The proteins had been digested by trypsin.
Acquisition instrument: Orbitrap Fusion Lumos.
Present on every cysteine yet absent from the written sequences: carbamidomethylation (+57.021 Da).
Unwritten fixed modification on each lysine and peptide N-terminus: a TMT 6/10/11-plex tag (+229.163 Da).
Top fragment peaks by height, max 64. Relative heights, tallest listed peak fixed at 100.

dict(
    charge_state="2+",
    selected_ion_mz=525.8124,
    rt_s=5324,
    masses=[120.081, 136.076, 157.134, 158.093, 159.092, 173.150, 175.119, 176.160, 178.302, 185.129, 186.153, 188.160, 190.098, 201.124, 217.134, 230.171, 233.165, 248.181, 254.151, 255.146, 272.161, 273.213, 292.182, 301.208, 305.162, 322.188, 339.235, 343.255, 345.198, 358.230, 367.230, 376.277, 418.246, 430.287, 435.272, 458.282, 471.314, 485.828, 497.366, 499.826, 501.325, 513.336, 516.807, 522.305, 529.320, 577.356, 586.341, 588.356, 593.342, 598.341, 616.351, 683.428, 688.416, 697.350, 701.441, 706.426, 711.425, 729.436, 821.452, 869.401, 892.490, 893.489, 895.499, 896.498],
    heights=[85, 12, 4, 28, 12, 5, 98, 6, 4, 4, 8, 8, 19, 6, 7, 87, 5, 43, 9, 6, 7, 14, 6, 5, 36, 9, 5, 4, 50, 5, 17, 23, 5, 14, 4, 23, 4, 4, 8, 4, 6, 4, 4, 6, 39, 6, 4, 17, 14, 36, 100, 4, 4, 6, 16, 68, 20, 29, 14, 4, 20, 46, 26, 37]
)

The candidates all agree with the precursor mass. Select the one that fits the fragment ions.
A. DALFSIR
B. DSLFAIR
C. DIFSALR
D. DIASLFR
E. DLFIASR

The answer is D, DIASLFR. Matched b and y ion counts: 5 for A, 3 for B, 5 for C, 11 for D and 5 for E.

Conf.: 0.99
Interpreted peaks: [(175.119, "y1"), (322.188, "y2"), (435.272, "y3"), (522.305, "y4"), (593.342, "y5"), (706.426, "y6"), (345.198, "b1"), (458.282, "b2"), (529.320, "b3"), (616.351, "b4"), (729.436, "b5"), (158.093, "y1-NH3"), (305.162, "y2-NH3"), (418.246, "y3-NH3"), (688.416, "y6-H2O"), (598.341, "b4-H2O"), (711.425, "b5-H2O"), (430.287, "a2"), (501.325, "a3"), (588.356, "a4"), (701.441, "a5"), (516.807, "prec-H2O++"), (157.134, "int. IA-CO"), (185.129, "int. IA"), (201.124, "int. SL"), (254.151, "int. IAS-H2O"), (272.161, "int. IAS"), (120.081, "imm. F"), (230.171, "intact tag")]